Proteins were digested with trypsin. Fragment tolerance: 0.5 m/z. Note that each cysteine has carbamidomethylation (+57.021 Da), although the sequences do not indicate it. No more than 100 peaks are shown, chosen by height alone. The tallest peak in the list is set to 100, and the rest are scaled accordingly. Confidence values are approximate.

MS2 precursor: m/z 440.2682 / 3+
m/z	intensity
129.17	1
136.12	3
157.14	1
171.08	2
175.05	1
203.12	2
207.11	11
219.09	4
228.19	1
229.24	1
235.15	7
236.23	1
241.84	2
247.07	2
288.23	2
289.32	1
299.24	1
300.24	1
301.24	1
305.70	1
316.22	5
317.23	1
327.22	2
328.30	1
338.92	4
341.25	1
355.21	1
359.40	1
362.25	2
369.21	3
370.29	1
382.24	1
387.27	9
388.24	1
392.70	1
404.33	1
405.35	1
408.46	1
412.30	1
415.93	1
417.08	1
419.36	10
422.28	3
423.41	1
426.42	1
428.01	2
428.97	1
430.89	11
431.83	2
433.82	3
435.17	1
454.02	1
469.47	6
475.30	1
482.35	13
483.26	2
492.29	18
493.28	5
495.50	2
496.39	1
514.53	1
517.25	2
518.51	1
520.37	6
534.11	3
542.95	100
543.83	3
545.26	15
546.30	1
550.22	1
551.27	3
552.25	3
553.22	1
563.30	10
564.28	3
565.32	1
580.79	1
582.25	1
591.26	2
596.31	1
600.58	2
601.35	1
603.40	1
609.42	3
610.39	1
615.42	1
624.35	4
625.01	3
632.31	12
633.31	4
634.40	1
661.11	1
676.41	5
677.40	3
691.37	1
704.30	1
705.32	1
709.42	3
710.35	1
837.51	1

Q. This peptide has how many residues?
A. 11 residues long.

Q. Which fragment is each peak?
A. 136.12 is imm Y | 207.11 is a2 | 235.15 is b2 | 469.47 is y8^2+ | 482.35 is y4 | 542.95 is y9^2+ | 624.35 is y10^2+ | 709.42 is b6 | 710.35 is b6 13C

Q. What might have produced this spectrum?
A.
1. AYFTLLKPLPR 99%

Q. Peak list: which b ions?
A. b2 and b6.

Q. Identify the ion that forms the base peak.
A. m/z 542.95 represents y9^2+, namely the last 9 residues (FTLLKPLPR), charge 2+.